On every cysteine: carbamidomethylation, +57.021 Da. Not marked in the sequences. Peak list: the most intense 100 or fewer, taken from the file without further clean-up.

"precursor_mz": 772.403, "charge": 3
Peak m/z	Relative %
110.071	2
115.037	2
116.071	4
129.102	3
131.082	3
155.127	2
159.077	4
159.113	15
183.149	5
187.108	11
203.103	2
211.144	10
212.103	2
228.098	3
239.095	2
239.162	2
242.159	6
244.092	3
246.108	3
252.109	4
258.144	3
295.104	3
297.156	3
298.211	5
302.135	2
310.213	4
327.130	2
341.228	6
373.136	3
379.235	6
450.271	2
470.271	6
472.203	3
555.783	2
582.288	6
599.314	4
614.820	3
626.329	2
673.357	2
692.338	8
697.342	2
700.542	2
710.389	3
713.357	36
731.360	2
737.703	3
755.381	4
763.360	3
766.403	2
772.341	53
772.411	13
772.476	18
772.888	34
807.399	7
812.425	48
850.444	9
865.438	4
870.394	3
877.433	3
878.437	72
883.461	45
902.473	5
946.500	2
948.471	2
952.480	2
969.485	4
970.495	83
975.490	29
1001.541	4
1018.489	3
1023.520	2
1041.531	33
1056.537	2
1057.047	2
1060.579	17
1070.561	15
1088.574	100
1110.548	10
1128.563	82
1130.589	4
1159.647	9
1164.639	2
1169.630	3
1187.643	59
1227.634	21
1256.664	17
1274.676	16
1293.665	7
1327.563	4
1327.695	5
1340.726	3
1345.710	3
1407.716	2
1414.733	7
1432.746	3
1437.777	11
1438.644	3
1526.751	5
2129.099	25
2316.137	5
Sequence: SVDNR(+10)PQAPLVSASAVNEEVSK(+8)
Confidence in the match: very high, 99%
Elemental formula: C84[13C]12H161N23[15N]6O36; Share of listed intensity explained: 78%; Cleavages seen: 18 of 21; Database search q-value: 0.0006; Protein match: Brefeldin A-inhibited guanine nucleotide-exchange protein 1 (ARFGEF1, Q9Y6D6); Stretches of unproven order: S1-V2, N4-R5, P6-Q7
Marked peaks: 131.082 int(SA-CO), 155.127 y1, 159.077 int(SA), 159.113 a2, 183.149 int(PL-CO), 187.108 b2, 211.144 int(PL), 228.098 int(SAS-H2O), 242.159 y2, 244.092 int(NE), 246.108 int(SAS), 258.144 int(VSA), 297.156 int(PQA), 302.135 b3, 310.213 int(PLV), 341.228 y3, 373.136 int(NEE), 470.271 y4, 472.203 int(VNEE), 555.783 y11-H2O^2, 582.288 b5, 599.314 y5, 673.357 b13^2, 710.389 y14-H2O^2, 713.357 y6, 766.403 prec-H2O^3, 807.399 b7, 812.425 y7, 850.444 b17-NH3^2, 878.437 b8, 883.461 y8, 952.480 y9-H2O, 970.495 y9, 975.490 b9, 1023.520 y10-H2O, 1041.531 y10, 1056.537 y20-NH3^2, 1057.047 y20-NH3^2 iso1, 1060.579 a10, 1070.561 b10-H2O, 1088.574 b10, 1110.548 y11-H2O, 1128.563 y11, 1159.647 a11, 1169.630 b11-H2O, 1187.643 b11, 1227.634 y12, 1256.664 b12-H2O, 1274.676 b12, 1327.695 b13-H2O, 1340.726 y13, 1345.710 b13, 1414.733 b14-H2O, 1432.746 b14, 1437.777 y14, 2129.099 y20

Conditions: The sample was prepared from Homo sapiens. The sample: strain: Jurkat T cells with heavy-labelled Raji B cells; material: PD-1-OST affinity-purified complexes from cell lysate; extract: Strep-Tactin affinity purification. Protein cleavage by trypsin. Acquired on Orbitrap Fusion Lumos. Fragments with a clear isotope pattern were recalculated as singly charged ions.